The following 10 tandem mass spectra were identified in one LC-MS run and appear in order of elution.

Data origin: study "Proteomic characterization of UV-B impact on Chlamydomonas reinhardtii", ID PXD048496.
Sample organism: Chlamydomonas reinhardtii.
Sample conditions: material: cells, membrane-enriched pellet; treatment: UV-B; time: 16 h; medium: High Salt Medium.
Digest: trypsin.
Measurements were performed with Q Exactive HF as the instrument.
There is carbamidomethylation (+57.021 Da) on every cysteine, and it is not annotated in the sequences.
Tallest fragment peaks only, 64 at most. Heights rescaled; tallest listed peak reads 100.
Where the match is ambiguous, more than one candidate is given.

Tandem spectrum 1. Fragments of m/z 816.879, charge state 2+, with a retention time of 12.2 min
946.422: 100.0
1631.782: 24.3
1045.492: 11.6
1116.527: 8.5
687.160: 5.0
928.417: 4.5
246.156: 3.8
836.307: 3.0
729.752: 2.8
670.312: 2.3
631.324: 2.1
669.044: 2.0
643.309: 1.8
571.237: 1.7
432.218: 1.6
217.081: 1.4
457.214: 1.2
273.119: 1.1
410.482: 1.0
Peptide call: SEVNSAVPASGSDADAR - 90%
Elemental formula: C64H105N21O29
Assignments: 246.156 -> y2+; 432.218 -> y4+; 946.422 -> y10+; 1045.492 -> y11+; 1116.527 -> y12+; 217.081 -> b2+; 928.417 -> y10-H2O+; 571.237 -> b6-NH3+; 273.119 -> int(NSA)

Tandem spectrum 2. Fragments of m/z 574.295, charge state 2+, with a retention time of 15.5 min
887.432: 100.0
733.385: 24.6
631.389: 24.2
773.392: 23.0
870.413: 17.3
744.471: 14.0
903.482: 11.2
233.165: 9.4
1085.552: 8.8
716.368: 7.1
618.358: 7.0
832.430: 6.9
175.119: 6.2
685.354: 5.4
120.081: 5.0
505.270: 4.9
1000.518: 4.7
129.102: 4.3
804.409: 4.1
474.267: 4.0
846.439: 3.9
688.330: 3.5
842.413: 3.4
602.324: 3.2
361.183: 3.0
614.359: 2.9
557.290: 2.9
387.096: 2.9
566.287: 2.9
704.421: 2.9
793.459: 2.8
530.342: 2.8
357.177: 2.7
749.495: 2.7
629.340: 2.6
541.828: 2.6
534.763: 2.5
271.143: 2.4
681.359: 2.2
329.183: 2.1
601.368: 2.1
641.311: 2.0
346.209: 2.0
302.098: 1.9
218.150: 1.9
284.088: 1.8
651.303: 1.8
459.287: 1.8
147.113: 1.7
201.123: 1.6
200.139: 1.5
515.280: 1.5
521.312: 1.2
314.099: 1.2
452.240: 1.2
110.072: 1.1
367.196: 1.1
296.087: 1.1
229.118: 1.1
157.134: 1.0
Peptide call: FINGNQLGER - 99%
Elemental formula: C49H78N16O16
Assignments: 175.119 -> y1+; 361.183 -> y3+; 474.267 -> y4+; 602.324 -> y5+; 716.368 -> y6+; 773.392 -> y7+; 887.432 -> y8+; 1000.518 -> y9+; 870.413 -> y8-NH3+; 233.165 -> a2+; 120.081 -> imm(F)

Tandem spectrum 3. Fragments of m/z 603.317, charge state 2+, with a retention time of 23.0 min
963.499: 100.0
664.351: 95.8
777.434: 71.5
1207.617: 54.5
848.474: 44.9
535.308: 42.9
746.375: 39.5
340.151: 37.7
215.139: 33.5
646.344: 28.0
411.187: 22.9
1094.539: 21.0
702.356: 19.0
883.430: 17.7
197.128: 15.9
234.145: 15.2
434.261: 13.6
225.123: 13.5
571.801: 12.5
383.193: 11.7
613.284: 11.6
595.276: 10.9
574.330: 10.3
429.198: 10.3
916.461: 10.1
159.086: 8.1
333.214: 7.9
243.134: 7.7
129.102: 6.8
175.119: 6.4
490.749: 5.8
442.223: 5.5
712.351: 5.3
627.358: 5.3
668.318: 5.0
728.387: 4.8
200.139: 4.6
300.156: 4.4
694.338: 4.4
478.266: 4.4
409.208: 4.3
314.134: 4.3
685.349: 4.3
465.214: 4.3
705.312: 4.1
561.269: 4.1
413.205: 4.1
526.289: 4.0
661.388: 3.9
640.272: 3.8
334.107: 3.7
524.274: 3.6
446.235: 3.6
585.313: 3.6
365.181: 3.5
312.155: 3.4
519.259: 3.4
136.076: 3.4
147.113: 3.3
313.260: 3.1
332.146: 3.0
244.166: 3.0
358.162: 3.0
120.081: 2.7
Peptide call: ELDALETTVSK - 99%
Elemental formula: C51H88N12O21
Assignments: 147.113 -> y1+; 234.145 -> y2+; 333.214 -> y3+; 434.261 -> y4+; 535.308 -> y5+; 664.351 -> y6+; 777.434 -> y7+; 848.474 -> y8+; 963.499 -> y9+; 243.134 -> b2+; 358.162 -> b3+; 429.198 -> b4+; 129.102 -> y1-H2O+; 646.344 -> y6-H2O+; 225.123 -> b2-H2O+; 340.151 -> b3-H2O+; 411.187 -> b4-H2O+; 524.274 -> b5-H2O+; 215.139 -> a2+; 300.156 -> int(LDA); 314.134 -> int(ETT-H2O); 332.146 -> int(ETT)

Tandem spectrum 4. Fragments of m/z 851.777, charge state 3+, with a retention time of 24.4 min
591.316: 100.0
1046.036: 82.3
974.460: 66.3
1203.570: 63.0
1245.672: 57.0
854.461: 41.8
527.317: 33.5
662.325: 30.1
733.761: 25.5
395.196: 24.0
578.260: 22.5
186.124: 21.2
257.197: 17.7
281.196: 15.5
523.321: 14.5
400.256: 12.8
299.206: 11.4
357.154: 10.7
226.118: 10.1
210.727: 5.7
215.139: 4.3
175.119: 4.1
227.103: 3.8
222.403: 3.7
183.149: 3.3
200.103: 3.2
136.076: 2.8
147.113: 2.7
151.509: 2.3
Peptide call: GKITPEINAHLAQQM(+15.99)SNLPVM(+15.99)TK - 90%
Elemental formula: C109H185N31O35S2
Assignments: 147.113 -> y1+; 395.196 -> y3+; 591.316 -> y5+; 186.124 -> b2+; 299.206 -> b3+; 400.256 -> b4+; 527.317 -> y5-CH4SO+; 281.196 -> b3-H2O+; 662.325 -> int(PEINAH)

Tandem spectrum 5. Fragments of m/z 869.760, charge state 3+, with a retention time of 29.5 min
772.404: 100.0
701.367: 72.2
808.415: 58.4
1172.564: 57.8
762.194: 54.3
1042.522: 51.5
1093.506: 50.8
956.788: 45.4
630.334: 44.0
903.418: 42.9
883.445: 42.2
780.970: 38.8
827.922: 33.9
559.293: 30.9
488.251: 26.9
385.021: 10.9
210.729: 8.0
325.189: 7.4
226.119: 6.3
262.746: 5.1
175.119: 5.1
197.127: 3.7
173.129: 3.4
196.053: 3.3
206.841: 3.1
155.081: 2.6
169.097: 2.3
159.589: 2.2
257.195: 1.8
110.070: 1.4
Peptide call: GPGAVTEPVPGLGSSENTGQAAAAGAGAGR - 90%
Elemental formula: C107H175N35O41
Assignments: 175.119 -> y1+; 488.251 -> y6+; 559.293 -> y7+; 630.334 -> y8+; 701.367 -> y9+; 772.404 -> y10+; 1172.564 -> y14+; 155.081 -> b2+; 808.415 -> b9+; 883.445 -> y11-NH3+; 197.127 -> int(PV); 226.119 -> int(PGA)

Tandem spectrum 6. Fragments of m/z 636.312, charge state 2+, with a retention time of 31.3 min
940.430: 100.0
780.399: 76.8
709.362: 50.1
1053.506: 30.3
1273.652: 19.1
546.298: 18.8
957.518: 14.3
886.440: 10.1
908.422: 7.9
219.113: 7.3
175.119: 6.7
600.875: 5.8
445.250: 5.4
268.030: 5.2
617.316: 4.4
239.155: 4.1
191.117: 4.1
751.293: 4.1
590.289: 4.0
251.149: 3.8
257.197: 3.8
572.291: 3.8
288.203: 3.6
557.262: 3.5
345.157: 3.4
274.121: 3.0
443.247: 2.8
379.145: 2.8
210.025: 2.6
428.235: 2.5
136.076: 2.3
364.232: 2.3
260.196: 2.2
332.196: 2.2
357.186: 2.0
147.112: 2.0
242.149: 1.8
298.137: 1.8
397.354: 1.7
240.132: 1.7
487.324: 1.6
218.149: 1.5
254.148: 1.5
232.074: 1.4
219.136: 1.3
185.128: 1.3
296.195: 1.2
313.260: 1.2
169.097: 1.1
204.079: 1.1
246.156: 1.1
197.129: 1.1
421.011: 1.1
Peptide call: FALCAYTAQAR - 99%
Elemental formula: C56H86N16O16S
Assignments: 175.119 -> y1+; 246.156 -> y2+; 445.250 -> y4+; 546.298 -> y5+; 709.362 -> y6+; 780.399 -> y7+; 940.430 -> y8+; 1053.506 -> y9+; 219.113 -> b2+; 332.196 -> b3+; 357.186 -> y3-NH3+; 191.117 -> a2+; 185.128 -> int(AL); 204.079 -> int(CA-CO); 232.074 -> int(CA); 274.121 -> int(LC); 345.157 -> int(ALC); 136.076 -> imm(Y)

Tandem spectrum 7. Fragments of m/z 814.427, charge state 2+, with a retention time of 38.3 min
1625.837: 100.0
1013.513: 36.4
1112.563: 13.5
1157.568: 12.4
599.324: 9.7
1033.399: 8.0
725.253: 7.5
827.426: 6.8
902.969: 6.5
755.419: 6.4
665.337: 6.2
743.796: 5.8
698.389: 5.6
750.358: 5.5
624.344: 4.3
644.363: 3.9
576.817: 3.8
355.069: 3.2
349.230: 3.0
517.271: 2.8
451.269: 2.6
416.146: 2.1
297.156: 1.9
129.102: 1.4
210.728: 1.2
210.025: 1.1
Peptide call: ITETAVWEVPQAQR - 90%
Elemental formula: C72H114N20O23
Assignments: 599.324 -> y5+; 698.389 -> y6+; 827.426 -> y7+; 1013.513 -> y8+; 1112.563 -> y9+; 297.156 -> int(PQA)

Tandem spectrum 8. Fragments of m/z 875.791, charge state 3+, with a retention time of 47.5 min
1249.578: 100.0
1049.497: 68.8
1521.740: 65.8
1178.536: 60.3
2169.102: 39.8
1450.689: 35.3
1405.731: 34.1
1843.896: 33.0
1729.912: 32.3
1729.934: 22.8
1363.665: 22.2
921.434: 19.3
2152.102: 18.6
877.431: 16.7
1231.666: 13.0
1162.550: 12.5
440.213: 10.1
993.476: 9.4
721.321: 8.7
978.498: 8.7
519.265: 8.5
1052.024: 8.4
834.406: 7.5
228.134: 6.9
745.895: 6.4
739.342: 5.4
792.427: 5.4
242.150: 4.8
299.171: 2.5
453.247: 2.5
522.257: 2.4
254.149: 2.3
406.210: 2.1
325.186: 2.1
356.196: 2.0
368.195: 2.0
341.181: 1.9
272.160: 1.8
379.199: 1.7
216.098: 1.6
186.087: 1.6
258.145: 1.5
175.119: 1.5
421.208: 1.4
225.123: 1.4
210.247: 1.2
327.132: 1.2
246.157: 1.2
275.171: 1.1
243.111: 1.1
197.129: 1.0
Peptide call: LQNTPVQDPNISSPDKVLTTAMQK - 90%
Elemental formula: C112H189N31O39S
Assignments: 275.171 -> y2+; 406.210 -> y3+; 792.427 -> y7+; 1231.666 -> y11+; 1405.731 -> y13+; 1729.912 -> y16+; 2169.102 -> y20+; 242.150 -> b2+; 356.196 -> b3+; 258.145 -> y2-NH3+; 978.498 -> y18-NH3++; 2152.102 -> y20-NH3+; 225.123 -> b2-NH3+; 440.213 -> b4-NH3+; 325.186 -> int(PVQ); 327.132 -> int(DPN); 341.181 -> int(PDK)
Likely interfering peptide: VQASLAEGASLSDAWSR, 2+, precursor 874.43. Ions: 175.119 -> y1+; 228.134 -> b2+; 299.171 -> b3+; 519.265 -> y4+; 721.321 -> y6+; 834.406 -> y7+; 921.434 -> y8+; 1049.497 -> y10+; 1178.536 -> y11+; 1249.578 -> y12+

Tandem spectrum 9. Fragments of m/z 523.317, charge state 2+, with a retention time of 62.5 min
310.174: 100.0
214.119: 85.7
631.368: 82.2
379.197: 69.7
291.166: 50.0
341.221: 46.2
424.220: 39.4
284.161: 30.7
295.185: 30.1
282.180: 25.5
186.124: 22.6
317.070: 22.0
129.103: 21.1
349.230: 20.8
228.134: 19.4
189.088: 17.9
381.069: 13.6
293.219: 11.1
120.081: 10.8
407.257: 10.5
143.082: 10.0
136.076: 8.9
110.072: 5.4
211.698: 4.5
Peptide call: STLLNLISGK - 90%
Elemental formula: C46H84N12O15
Assignments: 291.166 -> y3+; 631.368 -> y6+; 189.088 -> b2+; 129.103 -> y1-H2O+; 186.124 -> y2-H2O+; 284.161 -> b3-H2O+; 341.221 -> int(LLN)

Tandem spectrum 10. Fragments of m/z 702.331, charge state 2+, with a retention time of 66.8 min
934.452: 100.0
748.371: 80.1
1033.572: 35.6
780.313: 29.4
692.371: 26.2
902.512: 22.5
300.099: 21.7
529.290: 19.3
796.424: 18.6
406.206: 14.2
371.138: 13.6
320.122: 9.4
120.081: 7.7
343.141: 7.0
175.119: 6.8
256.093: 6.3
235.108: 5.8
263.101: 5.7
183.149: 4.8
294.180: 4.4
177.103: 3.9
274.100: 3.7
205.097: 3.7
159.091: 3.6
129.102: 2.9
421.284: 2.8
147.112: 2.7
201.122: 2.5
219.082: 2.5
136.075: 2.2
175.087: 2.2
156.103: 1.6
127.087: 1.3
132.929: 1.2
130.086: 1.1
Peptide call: (-17.03)-QGMAVWGGPNFTR - 90%
Elemental formula: C63H90N18O17S
Assignments: 175.119 -> y1+; 748.371 -> y7+; 934.452 -> y8+; 300.099 -> b3+; 371.138 -> b4+; 406.206 -> y3-NH3+; 343.141 -> a4+; 120.081 -> imm(F); 159.091 -> imm(W)